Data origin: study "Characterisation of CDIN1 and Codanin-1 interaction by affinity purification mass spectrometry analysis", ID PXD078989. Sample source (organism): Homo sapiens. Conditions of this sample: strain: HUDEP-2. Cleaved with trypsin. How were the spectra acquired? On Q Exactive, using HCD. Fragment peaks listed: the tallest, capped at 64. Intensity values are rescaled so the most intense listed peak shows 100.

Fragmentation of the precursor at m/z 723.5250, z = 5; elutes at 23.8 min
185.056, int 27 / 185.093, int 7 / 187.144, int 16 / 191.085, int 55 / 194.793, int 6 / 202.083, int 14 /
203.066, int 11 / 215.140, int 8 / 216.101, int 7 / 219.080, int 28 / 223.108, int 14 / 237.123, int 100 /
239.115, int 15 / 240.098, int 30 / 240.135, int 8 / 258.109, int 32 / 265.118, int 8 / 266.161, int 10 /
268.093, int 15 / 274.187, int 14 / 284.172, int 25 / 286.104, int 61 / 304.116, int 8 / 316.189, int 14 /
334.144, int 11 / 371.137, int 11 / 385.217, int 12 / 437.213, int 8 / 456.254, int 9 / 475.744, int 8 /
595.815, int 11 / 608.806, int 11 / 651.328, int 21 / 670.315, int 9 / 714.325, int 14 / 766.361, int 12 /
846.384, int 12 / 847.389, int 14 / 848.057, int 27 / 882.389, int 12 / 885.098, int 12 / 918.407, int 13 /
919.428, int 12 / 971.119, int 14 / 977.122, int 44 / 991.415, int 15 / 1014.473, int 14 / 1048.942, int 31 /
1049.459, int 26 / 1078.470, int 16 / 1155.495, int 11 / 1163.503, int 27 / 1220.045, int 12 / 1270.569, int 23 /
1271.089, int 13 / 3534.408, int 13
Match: DSTYSMSSTLTLTK[Carboxymethyl]DEYERHNSYTC[Carbamidomethyl]EATHK (0.30)
Fragment ions: 185.056 = b2-H2O, 203.066 = b2, 266.161 = y2-H2O, 284.172 = y2, 286.104 = b3-H2O, 304.116 = b3, 316.189 = internal TLT, 385.217 = y3, 456.254 = y4, 846.384 = y7, 977.122 = y24+++, 991.415 = b17++, 1078.470 = y9-H2O, 1155.495 = y18-NH3++, 1271.089 = y20++